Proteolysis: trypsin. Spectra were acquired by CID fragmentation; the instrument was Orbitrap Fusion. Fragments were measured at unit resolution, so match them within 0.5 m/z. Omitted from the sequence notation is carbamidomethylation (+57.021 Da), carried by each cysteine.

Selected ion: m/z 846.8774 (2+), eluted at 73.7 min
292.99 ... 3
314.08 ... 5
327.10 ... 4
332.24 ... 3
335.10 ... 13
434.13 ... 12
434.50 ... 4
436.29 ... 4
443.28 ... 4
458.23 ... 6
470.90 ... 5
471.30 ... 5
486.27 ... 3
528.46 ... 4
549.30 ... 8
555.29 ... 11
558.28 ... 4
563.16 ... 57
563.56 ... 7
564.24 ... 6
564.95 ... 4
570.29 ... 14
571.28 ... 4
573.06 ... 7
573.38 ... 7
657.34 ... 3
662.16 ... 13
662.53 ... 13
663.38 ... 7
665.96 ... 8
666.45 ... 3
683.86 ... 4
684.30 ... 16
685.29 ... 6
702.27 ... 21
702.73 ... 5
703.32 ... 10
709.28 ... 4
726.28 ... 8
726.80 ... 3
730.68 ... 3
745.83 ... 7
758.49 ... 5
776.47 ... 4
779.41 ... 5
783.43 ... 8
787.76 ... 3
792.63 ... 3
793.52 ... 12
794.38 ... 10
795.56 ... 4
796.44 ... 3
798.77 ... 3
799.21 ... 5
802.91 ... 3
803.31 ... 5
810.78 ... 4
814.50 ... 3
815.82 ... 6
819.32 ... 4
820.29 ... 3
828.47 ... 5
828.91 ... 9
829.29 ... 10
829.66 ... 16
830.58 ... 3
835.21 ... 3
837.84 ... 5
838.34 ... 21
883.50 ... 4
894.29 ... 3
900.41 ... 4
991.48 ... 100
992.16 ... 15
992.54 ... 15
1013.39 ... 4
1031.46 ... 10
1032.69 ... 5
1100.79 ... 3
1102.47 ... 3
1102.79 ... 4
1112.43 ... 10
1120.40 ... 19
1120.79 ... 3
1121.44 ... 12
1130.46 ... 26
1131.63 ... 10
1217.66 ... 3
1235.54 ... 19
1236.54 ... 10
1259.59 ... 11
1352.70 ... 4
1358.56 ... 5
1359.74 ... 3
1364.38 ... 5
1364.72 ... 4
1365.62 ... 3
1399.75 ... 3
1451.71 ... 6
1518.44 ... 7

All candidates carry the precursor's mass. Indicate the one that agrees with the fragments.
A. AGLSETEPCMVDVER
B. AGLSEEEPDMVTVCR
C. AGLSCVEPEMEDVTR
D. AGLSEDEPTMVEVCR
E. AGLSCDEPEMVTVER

It's D: AGLSEDEPTMVEVCR.

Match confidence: very strong, 99%
What each peak is:
| m/z | ion |
|---|---|
| 335.10 | y2 |
| 434.13 | y3 |
| 458.23 | b5 |
| 555.29 | b6-H2O |
| 563.16 | y4 |
| 573.38 | b6 |
| 662.16 | y5 |
| 684.30 | b7-H2O |
| 685.29 | b7-H2O 13C |
| 702.27 | b7 |
| 793.52 | y6 |
| 799.21 | b8 |
| 894.29 | y7 |
| 900.41 | b9 |
| 991.48 | y8 |
| 1013.39 | b10-H2O |
| 1031.46 | b10 |
| 1112.43 | b11-H2O |
| 1120.40 | y9 |
| 1130.46 | b11 |
| 1131.63 | b11 13C |
| 1235.54 | y10 |
| 1236.54 | y10 13C |
| 1259.59 | b12 |
| 1358.56 | b13 |
| 1359.74 | b13 13C |
| 1451.71 | y12 |